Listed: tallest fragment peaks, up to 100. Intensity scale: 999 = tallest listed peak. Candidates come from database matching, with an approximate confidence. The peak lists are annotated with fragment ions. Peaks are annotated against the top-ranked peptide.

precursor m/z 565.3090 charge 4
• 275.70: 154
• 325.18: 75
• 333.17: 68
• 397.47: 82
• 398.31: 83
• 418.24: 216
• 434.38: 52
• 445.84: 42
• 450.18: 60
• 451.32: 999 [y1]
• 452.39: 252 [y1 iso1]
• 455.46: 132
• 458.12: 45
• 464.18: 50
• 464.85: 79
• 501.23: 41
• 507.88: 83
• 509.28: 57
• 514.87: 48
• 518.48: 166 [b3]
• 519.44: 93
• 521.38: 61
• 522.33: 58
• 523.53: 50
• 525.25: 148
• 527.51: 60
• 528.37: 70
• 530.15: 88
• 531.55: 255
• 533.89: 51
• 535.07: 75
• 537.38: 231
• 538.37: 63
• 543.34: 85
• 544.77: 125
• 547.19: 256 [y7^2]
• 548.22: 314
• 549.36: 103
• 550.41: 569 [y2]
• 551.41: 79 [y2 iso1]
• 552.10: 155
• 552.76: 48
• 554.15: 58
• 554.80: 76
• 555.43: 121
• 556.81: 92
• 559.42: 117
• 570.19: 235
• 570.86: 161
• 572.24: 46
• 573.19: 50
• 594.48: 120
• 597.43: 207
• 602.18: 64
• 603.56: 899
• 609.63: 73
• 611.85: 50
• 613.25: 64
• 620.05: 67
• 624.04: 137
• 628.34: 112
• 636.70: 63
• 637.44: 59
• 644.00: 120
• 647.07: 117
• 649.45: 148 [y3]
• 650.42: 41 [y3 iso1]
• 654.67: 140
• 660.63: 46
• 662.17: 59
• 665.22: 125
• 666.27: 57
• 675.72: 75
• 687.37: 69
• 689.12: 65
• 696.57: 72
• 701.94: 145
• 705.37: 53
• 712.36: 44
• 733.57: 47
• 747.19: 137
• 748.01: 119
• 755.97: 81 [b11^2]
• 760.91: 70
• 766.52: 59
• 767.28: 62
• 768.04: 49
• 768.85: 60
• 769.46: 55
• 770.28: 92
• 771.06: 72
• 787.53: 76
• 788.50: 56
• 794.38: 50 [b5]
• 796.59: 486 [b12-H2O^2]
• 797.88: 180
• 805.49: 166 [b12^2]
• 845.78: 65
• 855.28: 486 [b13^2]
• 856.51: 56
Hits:
- (tmtpro)-AAAFEDQENETVVVK(tmtpro) | near certain
Molecular formula: C87[13C]14H162N20[15N]4O33 | Error: -0.8 ppm | Share of listed intensity explained: 30% | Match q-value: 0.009 | Protein match: Talin-1 (Tln1, P26039) | Position in protein: 2477-2491 | Observed mass: 2257.207 Da

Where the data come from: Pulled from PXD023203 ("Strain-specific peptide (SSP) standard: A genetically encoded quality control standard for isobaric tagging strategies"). Species of origin: Mus musculus. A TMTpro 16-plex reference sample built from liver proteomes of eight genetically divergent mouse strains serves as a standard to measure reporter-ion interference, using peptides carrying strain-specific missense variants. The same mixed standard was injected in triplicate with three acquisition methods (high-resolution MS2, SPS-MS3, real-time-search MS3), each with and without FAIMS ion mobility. Recorded for this sample: material: liver; mixed channels: liver from 8 mouse strains (129S1/SvImJ, A/J, C57BL/6J, CAST/EiJ, NOD/ShiLtJ, NZO/HlLtJ, PWK/PhJ, WSB/EiJ). The proteins had been digested by trypsin. The mass spectrometer used was Orbitrap Eclipse, with CID as the fragmentation method. Fragment m/z values are accurate only to about 0.5.